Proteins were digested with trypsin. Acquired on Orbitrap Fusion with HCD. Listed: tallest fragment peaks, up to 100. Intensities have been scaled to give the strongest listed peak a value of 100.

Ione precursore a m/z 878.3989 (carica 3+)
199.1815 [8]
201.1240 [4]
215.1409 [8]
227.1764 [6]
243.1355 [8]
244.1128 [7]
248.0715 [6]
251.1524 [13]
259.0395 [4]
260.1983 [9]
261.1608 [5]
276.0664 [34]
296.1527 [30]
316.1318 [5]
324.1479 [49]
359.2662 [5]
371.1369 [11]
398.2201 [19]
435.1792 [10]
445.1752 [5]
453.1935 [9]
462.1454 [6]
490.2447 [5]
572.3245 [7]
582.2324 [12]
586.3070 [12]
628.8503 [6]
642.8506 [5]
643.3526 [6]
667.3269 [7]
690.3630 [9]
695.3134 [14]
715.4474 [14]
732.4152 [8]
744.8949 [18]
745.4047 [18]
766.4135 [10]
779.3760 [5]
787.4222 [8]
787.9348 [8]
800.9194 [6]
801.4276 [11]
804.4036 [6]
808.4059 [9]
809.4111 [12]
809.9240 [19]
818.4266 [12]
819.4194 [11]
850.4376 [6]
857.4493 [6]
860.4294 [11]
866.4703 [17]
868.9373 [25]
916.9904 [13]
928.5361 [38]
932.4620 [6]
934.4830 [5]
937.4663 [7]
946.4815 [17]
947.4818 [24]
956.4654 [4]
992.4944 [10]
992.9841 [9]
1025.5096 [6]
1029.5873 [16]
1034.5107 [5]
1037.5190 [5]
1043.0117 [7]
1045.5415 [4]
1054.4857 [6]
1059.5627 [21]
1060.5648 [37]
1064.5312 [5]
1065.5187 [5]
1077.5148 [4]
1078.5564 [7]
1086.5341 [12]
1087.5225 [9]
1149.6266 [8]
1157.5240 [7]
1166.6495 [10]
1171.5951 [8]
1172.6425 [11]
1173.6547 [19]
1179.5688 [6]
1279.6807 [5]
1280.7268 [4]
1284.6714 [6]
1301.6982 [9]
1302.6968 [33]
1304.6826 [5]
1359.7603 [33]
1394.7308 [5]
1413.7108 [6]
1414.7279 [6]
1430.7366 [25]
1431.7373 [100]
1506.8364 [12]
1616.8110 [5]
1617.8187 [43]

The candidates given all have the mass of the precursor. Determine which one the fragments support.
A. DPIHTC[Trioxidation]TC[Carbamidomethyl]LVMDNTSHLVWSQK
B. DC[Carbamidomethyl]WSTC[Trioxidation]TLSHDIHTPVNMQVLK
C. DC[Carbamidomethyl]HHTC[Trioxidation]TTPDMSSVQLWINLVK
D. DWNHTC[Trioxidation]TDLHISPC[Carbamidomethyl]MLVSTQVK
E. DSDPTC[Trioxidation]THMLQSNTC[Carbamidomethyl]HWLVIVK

B, that is, DC[Carbamidomethyl]WSTC[Trioxidation]TLSHDIHTPVNMQVLK. Count of matched b and y ions: 0 for A, 17 for B, 3 for C, 0 for D and 1 for E.

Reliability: 90%
Interpreted peaks: a_2 248.0715, y_2 260.1983, b_2 276.0664, y_3 359.2662, b_3 462.1454, y_6 732.4152, y_13++ 766.4135, y_14-H2O++ 800.9194, y_14-NH3++ 801.4276, y_14++ 809.9240, y_15-H2O++ 857.4493, y_15++ 866.4703, y_16++ 916.9904, y_8 928.5361, y_17++ 992.4944, y_9 1029.5873, y_18-NH3++ 1034.5107, y_18++ 1043.0117, y_19-H2O++ 1077.5148, y_19++ 1086.5341, y_10-NH3 1149.6266, y_10 1166.6495, y_20++ 1179.5688, y_12 1394.7308